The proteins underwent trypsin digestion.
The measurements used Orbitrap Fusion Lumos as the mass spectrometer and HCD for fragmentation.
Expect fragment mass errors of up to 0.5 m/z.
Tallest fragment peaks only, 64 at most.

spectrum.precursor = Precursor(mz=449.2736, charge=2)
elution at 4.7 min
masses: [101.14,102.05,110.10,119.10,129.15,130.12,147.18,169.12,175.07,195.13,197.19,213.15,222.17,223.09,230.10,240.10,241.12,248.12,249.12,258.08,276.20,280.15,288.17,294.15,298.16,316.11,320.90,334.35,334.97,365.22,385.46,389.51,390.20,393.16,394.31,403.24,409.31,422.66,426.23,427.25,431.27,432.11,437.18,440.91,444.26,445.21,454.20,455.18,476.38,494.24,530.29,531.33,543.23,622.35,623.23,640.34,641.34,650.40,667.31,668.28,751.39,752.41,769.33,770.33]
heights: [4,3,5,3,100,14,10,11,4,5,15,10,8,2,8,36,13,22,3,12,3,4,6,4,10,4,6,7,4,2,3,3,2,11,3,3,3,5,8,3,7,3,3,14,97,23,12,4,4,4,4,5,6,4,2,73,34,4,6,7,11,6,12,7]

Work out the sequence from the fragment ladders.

The neutral mass calculated from the precursor m/z 449.2736 and charge 2+ is 896.533 Da.

y ladder as read from the C-terminus, with water plus a proton (19.018) as the base:
y1 147.18: +128.16 = K/Q
y2 248.12: +100.94 = T
y4 444.26: +196.14 = a gap that may be P + V (this step gives no order)
y5 543.23: +98.97 = V
y6 640.34: +97.11 = P
y7 769.33: +128.99 = E
MH+ exceeds the last y ion by 128.21, corresponding to K/Q

b ladder from the N-terminus, baseline proton = 1.007:
b2 258.08: +257.07 = a gap that may be A + W, or C(+57.02) + P, or E + K/Q, or R + T (this step gives no order)
b4 454.20: +196.12 = a gap that may be P + V (this step gives no order)
b6 650.40: +196.20 = a gap that may be P + V (this step gives no order)
b7 751.39: +100.99 = T
The gap from the last b ion to the whole peptide (MH+, less water) is 128.14, which corresponds to K/Q

So far the sequence reads (K/Q)EPV[196.20]T(K/Q), with masses in place of the unread parts.

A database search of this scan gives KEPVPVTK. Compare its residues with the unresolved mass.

PV weighs 196.121, for the gap of 196.20.
Its calculated mass is 896.533 Da, and the precursor gives 896.533.

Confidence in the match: secure
Fragment assignments: 147.18 y1 | 248.12 y2 | 444.26 y4 | 543.23 y5 | 640.34 y6 | 769.33 y7 | 258.08 b2 | 454.20 b4 | 650.40 b6 | 751.39 b7 | 129.15 y1-H2O | 240.10 b2-H2O | 437.18 b4-NH3 | 101.14 a1 | 230.10 a2 or y2-H2O | 426.23 y4-H2O or a4 | 445.21 y4 iso1 | 455.18 b4 iso1 | 641.34 y6 iso1 | 770.33 y7 iso1